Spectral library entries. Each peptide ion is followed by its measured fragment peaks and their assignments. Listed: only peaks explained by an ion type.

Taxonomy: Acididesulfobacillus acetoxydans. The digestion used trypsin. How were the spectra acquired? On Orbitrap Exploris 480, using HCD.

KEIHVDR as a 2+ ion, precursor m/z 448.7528
• [101.108, 7] = a1
• [110.072, 41] = H immonium
• [112.088, 6] = R-NH3 immonium
• [175.120, 45] = y1
• [240.135, 26] = b2-H2O
• [241.120, 13] = b2-NH3
• [251.153, 6] = internal IH
• [258.147, 10] = b2
• [263.642, 13] = y4^2
• [290.148, 9] = y2
• [320.185, 14] = y5^2
• [353.221, 10] = b3-H2O
• [371.233, 10] = b3
• [375.704, 8] = y6-H2O^2
• [384.712, 7] = y6^2
• [389.215, 25] = y3
• [440.246, 44] = parent-NH3^2
• [490.289, 5] = b4-H2O
• [508.289, 6] = b4
• [526.276, 73] = y4
• [639.359, 100] = y5
• [722.392, 16] = b6
• [750.398, 8] = y6-H2O
• [768.405, 78] = y6
Match confidence: very high, 99%

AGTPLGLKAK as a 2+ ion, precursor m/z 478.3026
• [129.066, 7] = b2
• [129.103, 64] = y1-H2O
• [130.087, 8] = y1-NH3
• [143.118, 7] = internal LG-CO
• [147.114, 15] = y1
• [171.114, 9] = internal LG
• [183.150, 15] = internal PL-CO
• [211.146, 7] = internal PL
• [212.107, 5] = b3-H2O
• [218.151, 11] = y2
• [230.115, 21] = b3
• [346.244, 9] = y3
• [363.750, 94] = y7^2
• [381.252, 7] = internal PLGL
• [405.268, 38] = y8-H2O^2
• [414.273, 9] = y8^2
• [433.778, 8] = y9-H2O^2
• [469.298, 21] = parent-H2O^2
• [469.790, 17] = parent-NH3^2
• [509.349, 8] = internal PLGLK
• [516.354, 54] = y5
• [629.438, 31] = y6
• [726.492, 100] = y7
Match confidence: very high, 99%

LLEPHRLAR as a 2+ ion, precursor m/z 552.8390
• [102.056, 4] = E immonium
• [110.072, 28] = H immonium
• [175.120, 55] = y1
• [199.181, 36] = a2
• [227.176, 28] = b2
• [356.222, 5] = b3
• [359.241, 6] = y3
• [366.719, 39] = y6-NH3^2
• [375.232, 100] = y6^2
• [430.747, 4] = y7-H2O^2
• [439.756, 16] = y7^2
• [496.299, 7] = y8^2
• [496.802, 7] = y8^2 isotope
• [543.825, 14] = parent-H2O^2
• [544.329, 40] = parent-NH3^2
• [732.431, 47] = y6-NH3
• [746.439, 6] = b6
• [749.459, 11] = y6
• [861.469, 22] = y7-NH3
• [878.499, 4] = y7
• [902.564, 11] = a8
• [930.553, 25] = b8
Match confidence: very high, 98%

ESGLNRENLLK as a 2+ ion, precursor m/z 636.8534
• [129.103, 77] = y1-H2O
• [130.087, 40] = y1-NH3
• [147.113, 83] = y1
• [189.088, 7] = a2
• [199.072, 12] = b2-H2O
• [242.188, 5] = y2-H2O
• [260.199, 39] = y2
• [274.105, 8] = b3
• [373.283, 8] = y3
• [441.711, 8] = b8-H2O^2
• [450.715, 24] = b8^2
• [487.326, 7] = y4
• [498.255, 13] = b9-H2O^2
• [507.257, 17] = b9^2
• [514.238, 8] = internal NREN
• [528.811, 14] = y9^2
• [572.332, 39] = y10^2
• [627.846, 84] = parent-H2O^2
• [657.333, 6] = b6
• [869.482, 8] = y7-NH3
• [886.517, 14] = y7
• [900.421, 60] = b8
• [985.511, 38] = a9
• [995.494, 19] = b9-H2O
• [1013.507, 100] = b9
• [1056.622, 17] = y9
• [1098.596, 30] = a10
• [1108.575, 12] = b10-H2O
• [1126.590, 86] = b10
• [1143.644, 7] = y10
Match confidence: very high, 99%

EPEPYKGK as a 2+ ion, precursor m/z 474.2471
• [102.055, 60] = a1
• [129.103, 68] = y1-H2O
• [130.087, 11] = y1-NH3
• [136.076, 10] = Y immonium
• [147.113, 24] = y1
• [186.125, 5] = y2-H2O
• [199.108, 9] = a2
• [204.136, 30] = y2
• [209.093, 35] = b2-H2O
• [227.103, 13] = b2
• [233.130, 11] = internal PY-CO
• [261.124, 7] = internal PY
• [292.167, 10] = internal YK
• [296.678, 13] = y5^2
• [314.219, 5] = y3-H2O
• [332.231, 17] = y3
• [338.135, 15] = b3-H2O
• [352.193, 18] = y6-H2O^2
• [389.221, 10] = internal PYK
• [409.729, 10] = y7^2
• [465.243, 100] = parent-H2O^2
• [495.298, 13] = y4
• [575.315, 3] = y5-NH3
• [592.348, 95] = y5
• [703.381, 23] = y6-H2O
• [721.390, 10] = y6
• [783.366, 8] = b7-H2O
• [801.377, 11] = b7
Match confidence: very high, 99%